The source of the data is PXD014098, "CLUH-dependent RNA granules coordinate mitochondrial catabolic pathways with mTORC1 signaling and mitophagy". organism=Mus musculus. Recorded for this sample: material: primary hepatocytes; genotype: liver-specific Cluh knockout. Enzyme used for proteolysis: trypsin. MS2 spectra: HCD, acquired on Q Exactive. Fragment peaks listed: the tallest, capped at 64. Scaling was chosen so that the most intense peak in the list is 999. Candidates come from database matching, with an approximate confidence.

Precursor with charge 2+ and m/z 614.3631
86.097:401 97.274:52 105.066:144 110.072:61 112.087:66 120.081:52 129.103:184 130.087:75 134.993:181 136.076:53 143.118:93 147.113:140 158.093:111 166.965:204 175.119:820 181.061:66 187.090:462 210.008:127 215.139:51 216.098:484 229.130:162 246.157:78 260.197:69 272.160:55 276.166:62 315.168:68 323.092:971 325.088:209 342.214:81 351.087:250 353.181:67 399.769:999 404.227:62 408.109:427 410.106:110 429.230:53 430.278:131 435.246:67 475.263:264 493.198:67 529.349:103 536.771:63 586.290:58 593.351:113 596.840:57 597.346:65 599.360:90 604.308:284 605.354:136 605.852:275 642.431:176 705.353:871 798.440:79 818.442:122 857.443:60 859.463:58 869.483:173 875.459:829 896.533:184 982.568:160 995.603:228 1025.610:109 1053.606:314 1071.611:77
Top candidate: SQVDRLVALAR 0.99
PTMs: none
Molecular formula: C52H94N18O16
Explained intensity: 43%
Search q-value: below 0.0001
Observed mass: 1226.712 Da
Order not shown by the fragments: S1-Q2
Matched peaks: Imm-L/I at 86.097, Imm-R-NH3 at 112.087, y1-NH3 at 158.093, y1 at 175.119, b2 at 216.098, y2-NH3 at 229.130, y2 at 246.157, b3 at 315.168, y3-NH3 at 342.214, y7²⁺ at 399.769, y4 at 430.278, b8²⁺ at 435.246, y5 at 529.349, b5 at 586.290, p-H2O²⁺ at 605.354, p-NH3²⁺ at 605.852, y6 at 642.431, b7 at 798.440, b8 at 869.483, y8-NH3 at 896.533, b9 at 982.568, y9-NH3 at 995.603, a10 at 1025.610, b10 at 1053.606